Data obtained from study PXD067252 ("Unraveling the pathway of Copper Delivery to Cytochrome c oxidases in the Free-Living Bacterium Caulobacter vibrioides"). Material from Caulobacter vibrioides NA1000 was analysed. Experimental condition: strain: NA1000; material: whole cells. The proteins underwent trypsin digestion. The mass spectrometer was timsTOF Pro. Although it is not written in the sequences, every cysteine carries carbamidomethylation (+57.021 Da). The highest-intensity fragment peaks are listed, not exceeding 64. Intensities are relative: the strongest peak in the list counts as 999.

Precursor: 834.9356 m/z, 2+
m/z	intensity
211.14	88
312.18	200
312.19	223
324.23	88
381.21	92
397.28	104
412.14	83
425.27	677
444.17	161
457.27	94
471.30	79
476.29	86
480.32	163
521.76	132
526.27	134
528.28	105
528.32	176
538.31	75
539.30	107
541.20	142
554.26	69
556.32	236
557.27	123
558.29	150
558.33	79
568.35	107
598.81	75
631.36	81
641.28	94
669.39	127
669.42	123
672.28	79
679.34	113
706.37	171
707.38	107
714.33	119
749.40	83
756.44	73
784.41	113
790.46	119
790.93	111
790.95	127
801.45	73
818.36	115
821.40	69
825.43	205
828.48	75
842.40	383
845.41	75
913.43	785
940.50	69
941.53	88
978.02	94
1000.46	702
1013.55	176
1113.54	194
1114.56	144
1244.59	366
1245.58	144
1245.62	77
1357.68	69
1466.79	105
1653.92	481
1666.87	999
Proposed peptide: TPIIMLSANAMDVHR, high, 99%
Elemental formula: C71H121N21O21S2
Monoisotopic mass: 1667.8487 Da
Precursor error: +4.7 ppm
Matched intensity: 48%
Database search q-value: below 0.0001
Species: Caulobacter vibrioides
Neutral mass: 1667.857 Da
Residues the ladder does not order: P2-I3, A10-M11, D12-V13, H14-R15
Labelled peaks:
211.14	88	int PI
312.18	200	y2
312.19	223	b3
324.23	88	int PII
381.21	92	unassigned
397.28	104	a4
412.14	83	unassigned
425.27	677	b4
444.17	161	unassigned
457.27	94	unassigned
471.30	79	int IIML
476.29	86	unassigned
480.32	163	unassigned
521.76	132	unassigned
526.27	134	y4
528.28	105	unassigned
528.32	176	a5
538.31	75	b5-H2O
539.30	107	unassigned
541.20	142	unassigned
554.26	69	unassigned
556.32	236	b5
557.27	123	y10++
558.29	150	unassigned
558.33	79	unassigned
568.35	107	unassigned
598.81	75	unassigned
631.36	81	unassigned
641.28	94	unassigned
669.39	127	b6
669.42	123	unassigned
672.28	79	unassigned
679.34	113	y12++
706.37	171	unassigned
707.38	107	unassigned
714.33	119	unassigned
749.40	83	unassigned
756.44	73	b7
784.41	113	y14++
790.46	119	unassigned
790.93	111	unassigned
790.95	127	unassigned
801.45	73	unassigned
818.36	115	unassigned
821.40	69	unassigned
825.43	205	unassigned
828.48	75	unassigned
842.40	383	y7
845.41	75	unassigned
913.43	785	y8
940.50	69	unassigned
941.53	88	b9
978.02	94	unassigned
1000.46	702	y9
1013.55	176	unassigned
1113.54	194	y10
1114.56	144	unassigned
1244.59	366	y11
1245.58	144	unassigned
1245.62	77	unassigned
1357.68	69	b13
1466.79	105	unassigned
1653.92	481	unassigned
1666.87	999	unassigned